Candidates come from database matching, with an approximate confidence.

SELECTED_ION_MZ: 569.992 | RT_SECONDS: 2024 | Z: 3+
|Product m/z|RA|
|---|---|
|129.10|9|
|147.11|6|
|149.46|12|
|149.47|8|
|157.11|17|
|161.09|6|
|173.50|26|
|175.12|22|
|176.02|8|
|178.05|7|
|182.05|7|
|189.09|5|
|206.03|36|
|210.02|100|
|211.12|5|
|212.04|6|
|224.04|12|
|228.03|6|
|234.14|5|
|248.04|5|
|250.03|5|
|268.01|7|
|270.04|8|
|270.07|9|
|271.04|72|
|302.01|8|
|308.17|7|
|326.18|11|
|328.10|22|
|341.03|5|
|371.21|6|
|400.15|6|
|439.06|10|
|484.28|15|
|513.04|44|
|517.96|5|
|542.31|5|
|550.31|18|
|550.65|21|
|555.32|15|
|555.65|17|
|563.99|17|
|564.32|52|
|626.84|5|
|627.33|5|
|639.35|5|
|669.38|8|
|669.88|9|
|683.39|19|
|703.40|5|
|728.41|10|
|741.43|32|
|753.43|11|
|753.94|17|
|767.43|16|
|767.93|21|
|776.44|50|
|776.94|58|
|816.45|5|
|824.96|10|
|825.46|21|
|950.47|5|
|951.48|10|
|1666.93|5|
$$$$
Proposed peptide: RPAAATATARPSTLPAR, 90%
Modified residues: none
Backbone bonds with an ion: 6 of 16
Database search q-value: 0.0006
Ion assignments:
776.94	y16 2+ iso1
564.32	precursor-NH3 3+
776.44	y16 2+
741.43	y7
175.12	y1
767.93	y16-NH3 2+
683.39	b14 2+
550.31	b6-H2O
157.11	y1-H2O
563.99	precursor-H2O 3+
767.43	b16 2+
484.28	b10 2+
326.18	y3-NH3
308.17	b3-NH3
371.21	y7 2+
517.96	y16 3+
626.84	b13 2+
639.35	b7
627.33	y6-NH3

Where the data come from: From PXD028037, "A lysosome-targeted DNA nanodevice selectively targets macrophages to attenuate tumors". Biological source: Mus musculus. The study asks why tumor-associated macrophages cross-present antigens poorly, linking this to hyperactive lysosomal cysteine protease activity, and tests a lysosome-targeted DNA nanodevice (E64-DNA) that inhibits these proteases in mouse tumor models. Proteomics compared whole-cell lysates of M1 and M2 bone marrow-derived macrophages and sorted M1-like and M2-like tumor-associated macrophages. Protease for the digest: trypsin. Instrument: Orbitrap Fusion Lumos, HCD.